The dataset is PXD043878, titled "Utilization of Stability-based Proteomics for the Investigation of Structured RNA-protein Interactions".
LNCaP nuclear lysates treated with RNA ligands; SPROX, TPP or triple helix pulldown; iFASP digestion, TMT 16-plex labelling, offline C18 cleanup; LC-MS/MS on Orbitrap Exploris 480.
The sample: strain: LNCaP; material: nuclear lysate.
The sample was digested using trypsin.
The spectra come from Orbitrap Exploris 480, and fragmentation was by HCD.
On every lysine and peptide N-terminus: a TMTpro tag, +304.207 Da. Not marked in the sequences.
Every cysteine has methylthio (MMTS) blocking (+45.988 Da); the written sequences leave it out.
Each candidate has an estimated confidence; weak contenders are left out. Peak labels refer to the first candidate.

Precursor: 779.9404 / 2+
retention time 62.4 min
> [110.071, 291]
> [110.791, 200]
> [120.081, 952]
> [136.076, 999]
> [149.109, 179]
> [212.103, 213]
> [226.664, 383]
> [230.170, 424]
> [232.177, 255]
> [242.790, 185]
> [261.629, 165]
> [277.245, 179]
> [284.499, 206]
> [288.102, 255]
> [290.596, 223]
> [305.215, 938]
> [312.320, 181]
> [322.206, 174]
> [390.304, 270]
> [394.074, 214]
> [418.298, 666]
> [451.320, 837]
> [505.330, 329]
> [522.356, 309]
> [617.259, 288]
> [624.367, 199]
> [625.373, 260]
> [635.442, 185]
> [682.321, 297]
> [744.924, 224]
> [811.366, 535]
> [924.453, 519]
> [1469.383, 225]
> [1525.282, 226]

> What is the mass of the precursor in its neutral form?
Subtract 1.00728 from the m/z and multiply the result by 2: 1557.866 Da.

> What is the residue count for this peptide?
Number of residues: 8.

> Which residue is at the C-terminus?
Lysine, i.e. K.

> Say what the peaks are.
305.215: cleaved tag | 451.320: y1 | 418.298: b1 | 811.366: b4 | 924.453: b5 | 505.330: y2-NH3 | 522.356: y2 | 682.321: b3 | 390.304: a1 | 394.074: CDE internal | 635.442: y3

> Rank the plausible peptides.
{"ICDELIAK": "99%"}

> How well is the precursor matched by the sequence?
With a calculated m/z of 779.9451, the error comes to -6.0 ppm.

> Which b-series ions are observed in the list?
b1, b3, b4 and b5.